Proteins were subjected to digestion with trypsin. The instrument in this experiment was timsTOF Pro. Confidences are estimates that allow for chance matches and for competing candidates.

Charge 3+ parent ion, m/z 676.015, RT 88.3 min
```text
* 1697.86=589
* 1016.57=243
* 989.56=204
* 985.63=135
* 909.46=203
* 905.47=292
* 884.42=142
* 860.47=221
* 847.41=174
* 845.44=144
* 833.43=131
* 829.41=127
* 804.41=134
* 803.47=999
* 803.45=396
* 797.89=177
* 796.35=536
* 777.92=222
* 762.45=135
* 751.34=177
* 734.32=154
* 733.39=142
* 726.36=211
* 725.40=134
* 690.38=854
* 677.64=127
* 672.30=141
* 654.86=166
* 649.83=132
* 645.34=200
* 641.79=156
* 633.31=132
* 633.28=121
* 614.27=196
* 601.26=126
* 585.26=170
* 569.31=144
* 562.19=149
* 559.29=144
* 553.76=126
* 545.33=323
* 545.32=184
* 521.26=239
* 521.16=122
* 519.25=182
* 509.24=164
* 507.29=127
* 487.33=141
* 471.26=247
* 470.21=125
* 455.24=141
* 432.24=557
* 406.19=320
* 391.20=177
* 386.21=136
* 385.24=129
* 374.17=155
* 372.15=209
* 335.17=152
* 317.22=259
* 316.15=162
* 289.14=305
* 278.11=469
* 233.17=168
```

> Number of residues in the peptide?
It contains 17 residues.

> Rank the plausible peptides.
NYLQNYIQSVLSSIDLR
ID confidence: very likely

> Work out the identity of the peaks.
- 278.11: b2
- 374.17: b3-NH3
- 386.21: y3-NH3
- 391.20: b3
- 519.25: b4
- 633.31: b5
- 690.38: y6
- 796.35: b6
- 803.47: y7
- 909.46: b7
- 989.56: y9